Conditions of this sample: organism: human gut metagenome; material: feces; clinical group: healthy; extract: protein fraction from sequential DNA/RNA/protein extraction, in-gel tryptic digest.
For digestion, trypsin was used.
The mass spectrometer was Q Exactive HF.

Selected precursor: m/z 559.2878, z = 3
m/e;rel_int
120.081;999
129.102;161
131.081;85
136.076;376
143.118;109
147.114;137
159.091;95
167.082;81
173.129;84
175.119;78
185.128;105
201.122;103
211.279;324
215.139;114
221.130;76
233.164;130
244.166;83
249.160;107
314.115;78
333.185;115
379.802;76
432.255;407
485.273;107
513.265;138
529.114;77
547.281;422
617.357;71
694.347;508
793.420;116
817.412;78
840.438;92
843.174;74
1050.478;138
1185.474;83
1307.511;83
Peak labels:
y_1 +R: 175.119
y_3 +SA: 333.185
y_4 +V: 432.255
y_5 +D: 547.281
y_6 +F: 694.347
y_7 +V: 793.420
b_2 +IA: 185.128
b_5 +AEQ: 513.265
a_5: 485.273
imm(F): 120.081
Plausible peptides:
* IAAEQLPC[+57.0215]VFDVSAR | very strong, 99%
Modifications: carbamidomethylation on C8
Formula: C73H118N20O23S
Precursor error: +1.0 ppm
Matched intensity: 51%
Backbone bonds with an ion: 8 of 14
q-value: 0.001
Measured neutral mass: 1674.842 Da
Residues whose order the peaks leave open: I1-A2, A3-Q5, L6-C8, S13-A14